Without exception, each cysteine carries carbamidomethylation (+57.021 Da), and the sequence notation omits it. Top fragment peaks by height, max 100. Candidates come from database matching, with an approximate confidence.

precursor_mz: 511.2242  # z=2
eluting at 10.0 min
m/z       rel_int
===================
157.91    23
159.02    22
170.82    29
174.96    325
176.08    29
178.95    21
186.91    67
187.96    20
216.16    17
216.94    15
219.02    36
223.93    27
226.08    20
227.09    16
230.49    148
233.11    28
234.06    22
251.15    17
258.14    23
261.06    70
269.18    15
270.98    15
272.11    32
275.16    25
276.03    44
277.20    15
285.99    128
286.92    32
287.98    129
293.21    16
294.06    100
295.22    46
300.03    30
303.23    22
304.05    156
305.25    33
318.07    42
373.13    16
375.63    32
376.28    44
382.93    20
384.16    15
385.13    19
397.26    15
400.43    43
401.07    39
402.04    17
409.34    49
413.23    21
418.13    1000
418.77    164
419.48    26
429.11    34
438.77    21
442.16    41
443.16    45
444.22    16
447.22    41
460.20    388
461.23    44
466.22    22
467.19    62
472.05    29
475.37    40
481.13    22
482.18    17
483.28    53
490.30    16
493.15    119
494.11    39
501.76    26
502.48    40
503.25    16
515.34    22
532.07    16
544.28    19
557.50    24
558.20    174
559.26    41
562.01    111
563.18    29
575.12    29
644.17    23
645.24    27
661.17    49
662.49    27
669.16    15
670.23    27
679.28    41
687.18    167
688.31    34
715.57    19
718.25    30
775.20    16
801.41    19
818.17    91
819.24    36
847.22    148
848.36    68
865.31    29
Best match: ADMEDRER (99%)
Modifications: none; Chemical formula: C38H64N14O17S; Intensity explained: 58%; Cleavages seen: 6 of 7; Protein match: Glutamate 5-kinase (proB, P0A7B7); Organism: Escherichia coli; Observed mass: 1020.434 Da; Residues the ladder does not order: A1-D2
Peak labels:
m/z 418.13: y(6)++
m/z 460.20: y(3)
m/z 174.96: y(1)
m/z 558.20: y(4)-NH3
m/z 687.18: y(5)-NH3
m/z 304.05: y(2)
m/z 847.22: b(7)
m/z 287.98: y(4)++
m/z 285.99: y(2)-H2O
m/z 562.01: b(5)
m/z 818.17: y(6)-NH3
m/z 848.36: b(7) M+1
m/z 186.91: b(2)
m/z 443.16: y(3)-NH3
m/z 461.23: y(3) M+1
m/z 318.07: b(3)
m/z 559.26: y(4)-NH3 M+1
m/z 442.16: y(3)-H2O
m/z 688.31: y(5)-NH3 M+1
m/z 429.11: b(4)-H2O
m/z 300.03: b(3)-H2O
m/z 718.25: b(6)
m/z 563.18: b(5) M+1
m/z 575.12: y(4)
m/z 444.22: y(3)-NH3 M+1

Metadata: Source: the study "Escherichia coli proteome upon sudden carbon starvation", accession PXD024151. Sample organism: Escherichia coli. Experimental condition: material: cells. Proteins were digested with trypsin. Tandem mass spectra were obtained on LTQ Orbitrap Elite by means of CID fragmentation. Expect fragment mass errors of up to 0.5 m/z.